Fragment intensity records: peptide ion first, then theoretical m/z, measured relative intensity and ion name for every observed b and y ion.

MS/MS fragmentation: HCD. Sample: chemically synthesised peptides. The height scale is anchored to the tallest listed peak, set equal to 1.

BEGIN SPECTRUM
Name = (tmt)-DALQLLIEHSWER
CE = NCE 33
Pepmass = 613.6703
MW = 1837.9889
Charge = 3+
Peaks
mz:657.377 ab:1.000 [b4],
mz:770.461 ab:0.730 [b5],
mz:843.374 ab:0.540 [y6],
mz:714.332 ab:0.530 [y5],
mz:956.458 ab:0.440 [y7],
mz:577.273 ab:0.430 [y4],
mz:357.670 ab:0.400 [y5++],
mz:529.318 ab:0.400 [b3],
mz:883.545 ab:0.340 [b6],
mz:478.733 ab:0.260 [y7++],
mz:175.119 ab:0.200 [y1],
mz:416.234 ab:0.180 [b2],
mz:422.191 ab:0.150 [y6++],
mz:535.275 ab:0.140 [y8++],
mz:1069.542 ab:0.140 [y8],
mz:490.241 ab:0.110 [y3],
mz:631.869 ab:0.090 [b9++],
mz:1125.672 ab:0.070 [b8],
mz:591.817 ab:0.060 [y9++],
mz:675.385 ab:0.060 [b10++],
mz:996.629 ab:0.060 [b7],
mz:832.946 ab:0.050 [b12++],
mz:304.162 ab:0.040 [y2],
mz:1182.627 ab:0.040 [y9],
mz:345.197 ab:0.030 [b1],
mz:768.425 ab:0.010 [b11++]
END SPECTRUM

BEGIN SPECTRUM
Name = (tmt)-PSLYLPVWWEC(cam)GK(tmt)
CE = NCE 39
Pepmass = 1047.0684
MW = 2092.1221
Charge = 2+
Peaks
mz:690.402 ab:1.000 [b4],
mz:803.486 ab:0.630 [b5],
mz:527.339 ab:0.610 [b3],
mz:593.328 ab:0.380 [y3],
mz:1290.650 ab:0.360 [y8],
mz:414.255 ab:0.350 [b2],
mz:908.450 ab:0.260 [y5],
mz:722.370 ab:0.230 [y4],
mz:1094.529 ab:0.230 [y6],
mz:433.297 ab:0.210 [y2],
mz:376.276 ab:0.160 [y1],
mz:999.608 ab:0.130 [b7],
mz:1403.734 ab:0.080 [y9],
mz:900.539 ab:0.050 [b6],
mz:1185.687 ab:0.050 [b8],
mz:1193.598 ab:0.030 [y7],
mz:1566.798 ab:0.030 [y10],
mz:1371.766 ab:0.020 [b9],
mz:327.223 ab:0.010 [b1]
END SPECTRUM

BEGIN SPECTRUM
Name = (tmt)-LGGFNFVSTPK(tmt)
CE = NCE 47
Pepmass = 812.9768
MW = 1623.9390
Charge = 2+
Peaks
mz:473.328 ab:1.000 [y2],
mz:718.409 ab:0.770 [b5],
mz:343.254 ab:0.430 [b1],
mz:457.297 ab:0.410 [b3],
mz:865.477 ab:0.360 [b6],
mz:376.276 ab:0.340 [y1],
mz:400.276 ab:0.280 [b2],
mz:604.366 ab:0.260 [b4],
mz:661.408 ab:0.140 [y4],
mz:964.545 ab:0.100 [b7],
mz:574.376 ab:0.070 [y3],
mz:1051.577 ab:0.070 [b8],
mz:760.477 ab:0.050 [y5]
END SPECTRUM

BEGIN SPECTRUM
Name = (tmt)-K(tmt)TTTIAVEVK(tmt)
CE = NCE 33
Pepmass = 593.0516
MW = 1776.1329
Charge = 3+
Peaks
mz:537.850 ab:1.000 [b6++],
mz:502.331 ab:0.590 [b5++],
mz:604.387 ab:0.440 [y3],
mz:651.905 ab:0.430 [b8++],
mz:445.789 ab:0.400 [b4++],
mz:475.344 ab:0.330 [y2],
mz:376.276 ab:0.310 [y1],
mz:774.492 ab:0.270 [y5],
mz:703.455 ab:0.230 [y4],
mz:395.265 ab:0.180 [b3++],
mz:701.440 ab:0.070 [b9++],
mz:344.742 ab:0.060 [b2++],
mz:294.218 ab:0.050 [b1++],
mz:887.576 ab:0.040 [y6],
mz:890.571 ab:0.030 [b4],
mz:988.624 ab:0.030 [y7],
mz:1074.692 ab:0.030 [b6],
mz:789.523 ab:0.020 [b3],
mz:1003.655 ab:0.020 [b5],
mz:1173.761 ab:0.020 [b7],
mz:352.231 ab:0.010 [y4++],
mz:1089.672 ab:0.010 [y8],
mz:1190.719 ab:0.010 [y9],
mz:1302.803 ab:0.010 [b8]
END SPECTRUM

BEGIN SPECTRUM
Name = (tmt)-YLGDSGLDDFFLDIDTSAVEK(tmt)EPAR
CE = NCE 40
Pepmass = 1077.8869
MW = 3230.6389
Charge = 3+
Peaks
mz:1165.557 ab:1.000 [b9],
mz:822.419 ab:0.780 [b6],
mz:678.366 ab:0.760 [b4],
mz:393.234 ab:0.640 [b1],
mz:343.209 ab:0.520 [y3],
mz:175.119 ab:0.340 [y1],
mz:1050.531 ab:0.310 [b8],
mz:658.872 ab:0.290 [y10++],
mz:506.318 ab:0.270 [b2],
mz:1316.737 ab:0.270 [y10],
mz:1431.764 ab:0.220 [y11],
mz:765.398 ab:0.210 [b5],
mz:1215.689 ab:0.210 [y9],
mz:1312.626 ab:0.200 [b10],
mz:829.509 ab:0.190 [y5],
mz:935.504 ab:0.170 [b7],
mz:563.339 ab:0.160 [b3],
mz:772.928 ab:0.130 [y12++],
mz:415.258 ab:0.120 [y5++],
mz:1128.657 ab:0.110 [y8],
mz:1659.875 ab:0.100 [y13],
mz:958.552 ab:0.090 [y6],
mz:1057.620 ab:0.080 [y7],
mz:1544.848 ab:0.080 [y12],
mz:1459.694 ab:0.070 [b11],
mz:716.386 ab:0.060 [y11++]
END SPECTRUM

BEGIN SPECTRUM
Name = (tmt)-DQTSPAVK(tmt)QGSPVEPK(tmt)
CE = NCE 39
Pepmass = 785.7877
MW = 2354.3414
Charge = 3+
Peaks
mz:473.328 ab:1.000 [y2],
mz:345.197 ab:0.260 [b1],
mz:798.492 ab:0.240 [y5],
mz:779.435 ab:0.230 [b11++],
mz:661.335 ab:0.180 [b4],
mz:643.379 ab:0.170 [b8++],
mz:942.546 ab:0.170 [y7],
mz:942.017 ab:0.150 [b14++],
mz:602.371 ab:0.140 [y3],
mz:473.256 ab:0.130 [b2],
mz:707.409 ab:0.130 [b9++],
mz:376.276 ab:0.110 [y1],
mz:574.303 ab:0.110 [b3],
mz:848.014 ab:0.110 [y12++],
mz:735.919 ab:0.100 [b10++],
mz:829.425 ab:0.100 [b6],
mz:928.494 ab:0.100 [b7],
mz:714.435 ab:0.090 [y9++],
mz:799.488 ab:0.080 [y11++],
mz:877.496 ab:0.060 [b13++],
mz:763.969 ab:0.040 [y10++],
mz:891.530 ab:0.040 [y13++],
mz:701.440 ab:0.030 [y4],
mz:885.524 ab:0.030 [y6],
mz:1006.083 ab:0.030 [y15++],
mz:1070.604 ab:0.030 [y8],
mz:827.962 ab:0.010 [b12++]
END SPECTRUM

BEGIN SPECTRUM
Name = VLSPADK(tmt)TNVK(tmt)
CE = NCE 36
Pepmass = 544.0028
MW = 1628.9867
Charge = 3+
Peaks
mz:709.424 ab:1.000 [y9++],
mz:665.908 ab:0.800 [y8++],
mz:376.276 ab:0.550 [y1],
mz:524.350 ab:0.340 [y5++],
mz:581.863 ab:0.330 [y6++],
mz:617.382 ab:0.330 [y7++],
mz:213.160 ab:0.320 [b2],
mz:475.344 ab:0.280 [y2],
mz:589.387 ab:0.180 [y3],
mz:690.435 ab:0.140 [y4],
mz:300.192 ab:0.090 [b3],
mz:765.966 ab:0.070 [y10++]
END SPECTRUM

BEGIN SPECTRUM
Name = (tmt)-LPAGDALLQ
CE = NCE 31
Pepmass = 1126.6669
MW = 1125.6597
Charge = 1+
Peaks
mz:867.514 ab:1.000 [b7],
mz:683.393 ab:0.960 [b5],
mz:343.254 ab:0.940 [b1],
mz:754.430 ab:0.680 [b6],
mz:980.598 ab:0.650 [b8],
mz:784.420 ab:0.530 [y8],
mz:511.344 ab:0.200 [b3],
mz:568.366 ab:0.080 [b4],
mz:440.307 ab:0.070 [b2],
mz:260.160 ab:0.050 [y2],
mz:147.076 ab:0.030 [y1],
mz:444.282 ab:0.010 [y4],
mz:616.330 ab:0.010 [y6]
END SPECTRUM